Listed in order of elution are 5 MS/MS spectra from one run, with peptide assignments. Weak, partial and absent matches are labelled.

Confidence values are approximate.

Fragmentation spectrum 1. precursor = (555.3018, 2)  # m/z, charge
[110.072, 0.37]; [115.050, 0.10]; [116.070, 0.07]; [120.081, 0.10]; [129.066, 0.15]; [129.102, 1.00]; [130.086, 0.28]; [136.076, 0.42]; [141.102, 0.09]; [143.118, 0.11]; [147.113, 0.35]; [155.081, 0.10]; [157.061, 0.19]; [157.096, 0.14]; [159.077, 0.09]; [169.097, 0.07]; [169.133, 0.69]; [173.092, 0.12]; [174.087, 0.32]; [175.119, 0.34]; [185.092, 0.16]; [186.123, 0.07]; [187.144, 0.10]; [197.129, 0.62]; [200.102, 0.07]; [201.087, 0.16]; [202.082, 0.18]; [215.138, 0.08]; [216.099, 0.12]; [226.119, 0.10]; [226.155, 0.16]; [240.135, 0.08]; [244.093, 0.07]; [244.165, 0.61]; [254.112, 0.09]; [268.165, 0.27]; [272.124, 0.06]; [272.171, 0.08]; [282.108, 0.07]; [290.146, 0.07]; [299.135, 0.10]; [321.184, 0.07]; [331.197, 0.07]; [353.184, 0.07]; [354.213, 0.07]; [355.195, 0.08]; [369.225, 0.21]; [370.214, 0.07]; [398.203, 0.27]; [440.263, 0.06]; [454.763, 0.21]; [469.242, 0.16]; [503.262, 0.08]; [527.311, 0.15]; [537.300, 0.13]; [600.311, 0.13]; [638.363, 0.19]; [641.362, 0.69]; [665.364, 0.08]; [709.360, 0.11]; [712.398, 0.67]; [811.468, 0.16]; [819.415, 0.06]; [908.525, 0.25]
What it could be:
- NSPVAPTAQPK (near certain)
Elemental formula: C48H80N14O16 | Calculated mass: 1108.5877 Da | Precursor error: +1.2 ppm | Termini: one end was not made by the enzyme | Order not fixed by the main ion series: N1-S2, P6-Q9
Peak annotations:
[110.072, 0.37] = ?; [115.050, 0.10] = ?; [116.070, 0.07] = ?; [120.081, 0.10] = ?; [129.066, 0.15] = ?; [129.102, 1.00] = y1-18; [130.086, 0.28] = y1-17; [136.076, 0.42] = ?; [141.102, 0.09] = ?; [143.118, 0.11] = ?; [147.113, 0.35] = y1; [155.081, 0.10] = ?; [157.061, 0.19] = ?; [157.096, 0.14] = ?; [159.077, 0.09] = ?; [169.097, 0.07] = ?; [169.133, 0.69] = ?; [173.092, 0.12] = ?; [174.087, 0.32] = a2; [175.119, 0.34] = ?; [185.092, 0.16] = ?; [186.123, 0.07] = ?; [187.144, 0.10] = ?; [197.129, 0.62] = ?; [200.102, 0.07] = ?; [201.087, 0.16] = ?; [202.082, 0.18] = b2; [215.138, 0.08] = ?; [216.099, 0.12] = ?; [226.119, 0.10] = ?; [226.155, 0.16] = y2-18; [240.135, 0.08] = ?; [244.093, 0.07] = ?; [244.165, 0.61] = y2; [254.112, 0.09] = ?; [268.165, 0.27] = int PVA; [272.124, 0.06] = ?; [272.171, 0.08] = ?; [282.108, 0.07] = b3-17; [290.146, 0.07] = ?; [299.135, 0.10] = b3; [321.184, 0.07] = y6^2+; [331.197, 0.07] = ?; [353.184, 0.07] = ?; [354.213, 0.07] = y3-18; [355.195, 0.08] = y3-17; [369.225, 0.21] = ?; [370.214, 0.07] = ?; [398.203, 0.27] = b4; [440.263, 0.06] = ?; [454.763, 0.21] = y9^2+; [469.242, 0.16] = b5; [503.262, 0.08] = ?; [527.311, 0.15] = ?; [537.300, 0.13] = int PVAPTA; [600.311, 0.13] = ?; [638.363, 0.19] = ?; [641.362, 0.69] = y6; [665.364, 0.08] = ?; [709.360, 0.11] = ?; [712.398, 0.67] = y7; [811.468, 0.16] = y8; [819.415, 0.06] = ?; [908.525, 0.25] = y9

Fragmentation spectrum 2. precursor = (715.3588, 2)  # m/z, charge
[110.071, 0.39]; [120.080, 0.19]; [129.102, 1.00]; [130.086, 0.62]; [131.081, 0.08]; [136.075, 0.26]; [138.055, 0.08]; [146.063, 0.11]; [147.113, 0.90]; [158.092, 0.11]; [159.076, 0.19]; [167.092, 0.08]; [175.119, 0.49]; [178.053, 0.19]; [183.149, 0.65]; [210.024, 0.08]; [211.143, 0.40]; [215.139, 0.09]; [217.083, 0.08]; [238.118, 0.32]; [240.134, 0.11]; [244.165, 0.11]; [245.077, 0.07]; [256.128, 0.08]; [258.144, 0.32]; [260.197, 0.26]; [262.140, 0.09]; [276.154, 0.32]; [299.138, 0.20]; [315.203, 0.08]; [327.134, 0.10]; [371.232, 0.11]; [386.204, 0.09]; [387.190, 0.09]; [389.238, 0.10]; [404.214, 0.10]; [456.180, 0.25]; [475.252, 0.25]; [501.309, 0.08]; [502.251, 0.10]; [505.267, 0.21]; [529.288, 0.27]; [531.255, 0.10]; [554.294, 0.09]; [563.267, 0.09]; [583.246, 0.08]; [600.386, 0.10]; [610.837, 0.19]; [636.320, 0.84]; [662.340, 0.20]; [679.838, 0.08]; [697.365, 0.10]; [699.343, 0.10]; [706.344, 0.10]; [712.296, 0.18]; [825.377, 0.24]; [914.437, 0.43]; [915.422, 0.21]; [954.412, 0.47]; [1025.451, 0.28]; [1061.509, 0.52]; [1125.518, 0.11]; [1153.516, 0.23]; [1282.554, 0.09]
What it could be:
- ASPLFSQH(+57.02)TAADK (very likely)
Elemental formula: C62H96N18O21 | Calculated mass: 1428.6997 Da | Precursor error: +2.3 ppm | Order not fixed by the main ion series: S6-Q7
Peak annotations:
[110.071, 0.39] = imm(H); [120.080, 0.19] = imm(F); [129.102, 1.00] = y1-18; [130.086, 0.62] = y1-17; [131.081, 0.08] = a2; [136.075, 0.26] = ?; [138.055, 0.08] = ?; [146.063, 0.11] = ?; [147.113, 0.90] = y1; [158.092, 0.11] = ?; [159.076, 0.19] = b2; [167.092, 0.08] = ?; [175.119, 0.49] = ?; [178.053, 0.19] = ?; [183.149, 0.65] = ?; [210.024, 0.08] = ?; [211.143, 0.40] = ?; [215.139, 0.09] = ?; [217.083, 0.08] = ?; [238.118, 0.32] = b3-18; [240.134, 0.11] = ?; [244.165, 0.11] = ?; [245.077, 0.07] = ?; [256.128, 0.08] = b3; [258.144, 0.32] = ?; [260.197, 0.26] = ?; [262.140, 0.09] = y2; [276.154, 0.32] = ?; [299.138, 0.20] = ?; [315.203, 0.08] = ?; [327.134, 0.10] = ?; [371.232, 0.11] = ?; [386.204, 0.09] = y4-18; [387.190, 0.09] = y4-17; [389.238, 0.10] = ?; [404.214, 0.10] = y4; [456.180, 0.25] = ?; [475.252, 0.25] = ?; [501.309, 0.08] = ?; [502.251, 0.10] = ?; [505.267, 0.21] = y5; [529.288, 0.27] = ?; [531.255, 0.10] = y9^2+; [554.294, 0.09] = ?; [563.267, 0.09] = ?; [583.246, 0.08] = ?; [600.386, 0.10] = ?; [610.837, 0.19] = ?; [636.320, 0.84] = y11^2+; [662.340, 0.20] = ?; [679.838, 0.08] = y12^2+; [697.365, 0.10] = ?; [699.343, 0.10] = y6; [706.344, 0.10] = precursor-18^2+; [712.296, 0.18] = ?; [825.377, 0.24] = ?; [914.437, 0.43] = y8; [915.422, 0.21] = ?; [954.412, 0.47] = ?; [1025.451, 0.28] = ?; [1061.509, 0.52] = y9; [1125.518, 0.11] = ?; [1153.516, 0.23] = ?; [1282.554, 0.09] = ?

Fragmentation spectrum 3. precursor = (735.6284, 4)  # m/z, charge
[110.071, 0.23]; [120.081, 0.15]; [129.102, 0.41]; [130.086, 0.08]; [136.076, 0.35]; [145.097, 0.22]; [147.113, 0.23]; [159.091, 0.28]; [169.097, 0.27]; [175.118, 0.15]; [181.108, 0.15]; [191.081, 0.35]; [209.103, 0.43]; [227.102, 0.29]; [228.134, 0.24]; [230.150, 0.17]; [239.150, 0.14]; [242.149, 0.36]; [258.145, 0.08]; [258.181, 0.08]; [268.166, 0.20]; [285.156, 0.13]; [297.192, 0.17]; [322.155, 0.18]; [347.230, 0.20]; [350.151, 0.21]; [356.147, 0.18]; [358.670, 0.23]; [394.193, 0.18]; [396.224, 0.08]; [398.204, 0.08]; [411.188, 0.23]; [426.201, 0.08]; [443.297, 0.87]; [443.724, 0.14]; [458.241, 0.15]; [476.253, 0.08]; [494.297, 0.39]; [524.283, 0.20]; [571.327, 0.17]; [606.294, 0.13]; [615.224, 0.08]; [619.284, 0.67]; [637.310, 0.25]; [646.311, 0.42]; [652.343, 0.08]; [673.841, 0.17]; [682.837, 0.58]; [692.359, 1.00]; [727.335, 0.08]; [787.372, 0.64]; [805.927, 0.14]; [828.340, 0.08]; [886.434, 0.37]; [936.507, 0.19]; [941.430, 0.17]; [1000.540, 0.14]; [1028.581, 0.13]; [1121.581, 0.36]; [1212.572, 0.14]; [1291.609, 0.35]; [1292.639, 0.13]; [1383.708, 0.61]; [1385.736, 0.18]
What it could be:
- HAPSPEPAVQGTGVAGVPEESGDAAAIPAKK selected as M+1 (very likely)
Elemental formula: C127H204N36O44 | Calculated mass: 2937.4832 Da | Order not fixed by the main ion series: H1-A2, P3-E6, Q10-V14, A15-V17, P18-E20, S21-I27, P28-K30
Peak annotations:
[110.071, 0.23] = imm(H); [120.081, 0.15] = ?; [129.102, 0.41] = y1-18; [130.086, 0.08] = y1-17; [136.076, 0.35] = ?; [145.097, 0.22] = ?; [147.113, 0.23] = y1; [159.091, 0.28] = ?; [169.097, 0.27] = int AP; [175.118, 0.15] = ?; [181.108, 0.15] = a2; [191.081, 0.35] = ?; [209.103, 0.43] = b2; [227.102, 0.29] = int PE; [228.134, 0.24] = int VQ; [230.150, 0.17] = ?; [239.150, 0.14] = ?; [242.149, 0.36] = ?; [258.145, 0.08] = int TGV; [258.181, 0.08] = y2-17; [268.166, 0.20] = int PAV; [285.156, 0.13] = int VQG; [297.192, 0.17] = int PAK; [322.155, 0.18] = ?; [347.230, 0.20] = ?; [350.151, 0.21] = ?; [356.147, 0.18] = int PEE; [358.670, 0.23] = b7^2+; [394.193, 0.18] = b8^2+; [396.224, 0.08] = int PAVQ; [398.204, 0.08] = ?; [411.188, 0.23] = int PSPE; [426.201, 0.08] = ?; [443.297, 0.87] = y4; [443.724, 0.14] = b9^2+; [458.241, 0.15] = ?; [476.253, 0.08] = ?; [494.297, 0.39] = ?; [524.283, 0.20] = ?; [571.327, 0.17] = ?; [606.294, 0.13] = b13-18^2+; [615.224, 0.08] = int PEESGD; [619.284, 0.67] = b6; [637.310, 0.25] = ?; [646.311, 0.42] = ?; [652.343, 0.08] = ?; [673.841, 0.17] = ?; [682.837, 0.58] = ?; [692.359, 1.00] = y14^2+; [727.335, 0.08] = ?; [787.372, 0.64] = b8; [805.927, 0.14] = y17^2+; [828.340, 0.08] = ?; [886.434, 0.37] = b9; [936.507, 0.19] = ?; [941.430, 0.17] = ?; [1000.540, 0.14] = ?; [1028.581, 0.13] = y11; [1121.581, 0.36] = ?; [1212.572, 0.14] = b13-17; [1291.609, 0.35] = ?; [1292.639, 0.13] = ?; [1383.708, 0.61] = y14; [1385.736, 0.18] = ?

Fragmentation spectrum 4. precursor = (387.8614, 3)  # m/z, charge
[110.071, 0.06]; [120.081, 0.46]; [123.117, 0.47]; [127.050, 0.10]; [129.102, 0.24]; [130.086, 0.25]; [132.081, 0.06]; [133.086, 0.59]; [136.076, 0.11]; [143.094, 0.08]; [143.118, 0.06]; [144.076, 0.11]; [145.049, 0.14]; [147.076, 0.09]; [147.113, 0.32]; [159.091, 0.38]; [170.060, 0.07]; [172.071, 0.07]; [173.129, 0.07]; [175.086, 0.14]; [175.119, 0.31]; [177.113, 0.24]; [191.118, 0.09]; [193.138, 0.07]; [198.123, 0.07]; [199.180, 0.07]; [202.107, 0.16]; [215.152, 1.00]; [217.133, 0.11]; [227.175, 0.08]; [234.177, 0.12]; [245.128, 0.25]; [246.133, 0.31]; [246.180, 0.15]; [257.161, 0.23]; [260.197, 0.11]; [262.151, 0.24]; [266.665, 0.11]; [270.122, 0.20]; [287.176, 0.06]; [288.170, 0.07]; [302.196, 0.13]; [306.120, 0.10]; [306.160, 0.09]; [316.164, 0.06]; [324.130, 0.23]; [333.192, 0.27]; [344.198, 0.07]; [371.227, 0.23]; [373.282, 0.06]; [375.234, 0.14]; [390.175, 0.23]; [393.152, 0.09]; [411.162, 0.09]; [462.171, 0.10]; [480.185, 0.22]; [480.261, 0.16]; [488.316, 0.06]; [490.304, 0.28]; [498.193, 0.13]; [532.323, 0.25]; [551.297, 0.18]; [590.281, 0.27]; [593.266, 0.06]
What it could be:
- (+57.02)-EHSSLAFWK (long shot)
- EH(+57.02)SSLAFWK (long shot)
- E(+57.02)HSSLAFWK (long shot)
Peak annotations for the leading candidate:
[110.071, 0.06] = imm(H); [120.081, 0.46] = imm(F); [123.117, 0.47] = ?; [127.050, 0.10] = ?; [129.102, 0.24] = y1-18; [130.086, 0.25] = y1-17; [132.081, 0.06] = ?; [133.086, 0.59] = ?; [136.076, 0.11] = ?; [143.094, 0.08] = ?; [143.118, 0.06] = ?; [144.076, 0.11] = ?; [145.049, 0.14] = ?; [147.076, 0.09] = ?; [147.113, 0.32] = y1; [159.091, 0.38] = imm(W); [170.060, 0.07] = ?; [172.071, 0.07] = ?; [173.129, 0.07] = ?; [175.086, 0.14] = ?; [175.119, 0.31] = ?; [177.113, 0.24] = ?; [191.118, 0.09] = ?; [193.138, 0.07] = ?; [198.123, 0.07] = ?; [199.180, 0.07] = ?; [202.107, 0.16] = ?; [215.152, 1.00] = ?; [217.133, 0.11] = ?; [227.175, 0.08] = ?; [234.177, 0.12] = ?; [245.128, 0.25] = ?; [246.133, 0.31] = ?; [246.180, 0.15] = ?; [257.161, 0.23] = ?; [260.197, 0.11] = ?; [262.151, 0.24] = ?; [266.665, 0.11] = ?; [270.122, 0.20] = ?; [287.176, 0.06] = ?; [288.170, 0.07] = ?; [302.196, 0.13] = ?; [306.120, 0.10] = b2-18; [306.160, 0.09] = ?; [316.164, 0.06] = y2-17; [324.130, 0.23] = b2; [333.192, 0.27] = y2; [344.198, 0.07] = ?; [371.227, 0.23] = ?; [373.282, 0.06] = ?; [375.234, 0.14] = ?; [390.175, 0.23] = ?; [393.152, 0.09] = b3-18; [411.162, 0.09] = b3; [462.171, 0.10] = ?; [480.185, 0.22] = b4-18; [480.261, 0.16] = y3; [488.316, 0.06] = ?; [490.304, 0.28] = ?; [498.193, 0.13] = b4; [532.323, 0.25] = ?; [551.297, 0.18] = y4; [590.281, 0.27] = ?; [593.266, 0.06] = b5-18

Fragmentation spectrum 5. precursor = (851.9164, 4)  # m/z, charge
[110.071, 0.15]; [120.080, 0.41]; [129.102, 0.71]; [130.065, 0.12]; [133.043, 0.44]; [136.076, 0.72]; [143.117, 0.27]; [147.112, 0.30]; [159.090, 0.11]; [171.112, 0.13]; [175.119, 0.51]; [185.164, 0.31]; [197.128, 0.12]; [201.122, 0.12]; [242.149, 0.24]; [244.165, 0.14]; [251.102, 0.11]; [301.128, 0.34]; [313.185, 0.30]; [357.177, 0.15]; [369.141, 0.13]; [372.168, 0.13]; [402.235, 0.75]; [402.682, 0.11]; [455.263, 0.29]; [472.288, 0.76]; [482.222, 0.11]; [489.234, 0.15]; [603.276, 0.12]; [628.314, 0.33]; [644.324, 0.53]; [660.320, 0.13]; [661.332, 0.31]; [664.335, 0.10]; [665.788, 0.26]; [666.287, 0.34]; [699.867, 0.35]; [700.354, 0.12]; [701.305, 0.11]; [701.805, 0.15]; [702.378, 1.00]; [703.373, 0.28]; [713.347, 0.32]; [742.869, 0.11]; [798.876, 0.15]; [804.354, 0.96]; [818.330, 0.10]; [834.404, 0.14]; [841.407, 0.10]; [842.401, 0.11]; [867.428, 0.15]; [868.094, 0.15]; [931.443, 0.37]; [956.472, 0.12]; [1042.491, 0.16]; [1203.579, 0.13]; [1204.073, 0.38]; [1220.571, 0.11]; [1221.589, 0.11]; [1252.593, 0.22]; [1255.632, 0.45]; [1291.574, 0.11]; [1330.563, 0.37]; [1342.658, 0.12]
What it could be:
- KEASEVC(+57.02)PPPGYGLDGLQYSPVQGGDPSENKK selected as M+1 (likely)
- KEASEVC(+57.02)PPPGYGLDGLQ(+0.98)YSPVQGGDPSENKK (long shot)
Peak annotations for the leading candidate:
[110.071, 0.15] = ?; [120.080, 0.41] = ?; [129.102, 0.71] = y1-18; [130.065, 0.12] = ?; [133.043, 0.44] = imm(C(cam)); [136.076, 0.72] = imm(Y); [143.117, 0.27] = ?; [147.112, 0.30] = y1; [159.090, 0.11] = ?; [171.112, 0.13] = ?; [175.119, 0.51] = ?; [185.164, 0.31] = ?; [197.128, 0.12] = ?; [201.122, 0.12] = ?; [242.149, 0.24] = ?; [244.165, 0.14] = ?; [251.102, 0.11] = ?; [301.128, 0.34] = ?; [313.185, 0.30] = ?; [357.177, 0.15] = ?; [369.141, 0.13] = ?; [372.168, 0.13] = ?; [402.235, 0.75] = ?; [402.682, 0.11] = b7^2+; [455.263, 0.29] = ?; [472.288, 0.76] = ?; [482.222, 0.11] = ?; [489.234, 0.15] = ?; [603.276, 0.12] = int PGYGLD; [628.314, 0.33] = y12^2+; [644.324, 0.53] = b6; [660.320, 0.13] = ?; [661.332, 0.31] = ?; [664.335, 0.10] = ?; [665.788, 0.26] = ?; [666.287, 0.34] = ?; [699.867, 0.35] = ?; [700.354, 0.12] = ?; [701.305, 0.11] = ?; [701.805, 0.15] = ?; [702.378, 1.00] = y6; [703.373, 0.28] = ?; [713.347, 0.32] = ?; [742.869, 0.11] = ?; [798.876, 0.15] = ?; [804.354, 0.96] = b7; [818.330, 0.10] = ?; [834.404, 0.14] = ?; [841.407, 0.10] = ?; [842.401, 0.11] = ?; [867.428, 0.15] = y25^3+; [868.094, 0.15] = ?; [931.443, 0.37] = y9; [956.472, 0.12] = ?; [1042.491, 0.16] = y10-17; [1203.579, 0.13] = y23^2+; [1204.073, 0.38] = y23^2+ isotope; [1220.571, 0.11] = ?; [1221.589, 0.11] = ?; [1252.593, 0.22] = ?; [1255.632, 0.45] = y12; [1291.574, 0.11] = ?; [1330.563, 0.37] = ?; [1342.658, 0.12] = y13

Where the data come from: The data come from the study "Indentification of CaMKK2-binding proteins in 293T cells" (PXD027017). The origin of the sample is Homo sapiens. Flag immunoprecipitation from 293T cells overexpressing Flag-EV or Flag-CaMKK2; SDS-PAGE separation, in-gel digestion, peptide extraction; LC-MS/MS on Q Exactive; Proteome Discoverer 2.1. Sample details: strain: HEK293T; material: cells; genotype: Flag empty vector; treatment: pull-down control (Flag empty vector); extract: anti-Flag immunoprecipitate. The enzyme used for digestion was trypsin. The mass spectrometer used was Q Exactive, with HCD as the fragmentation method.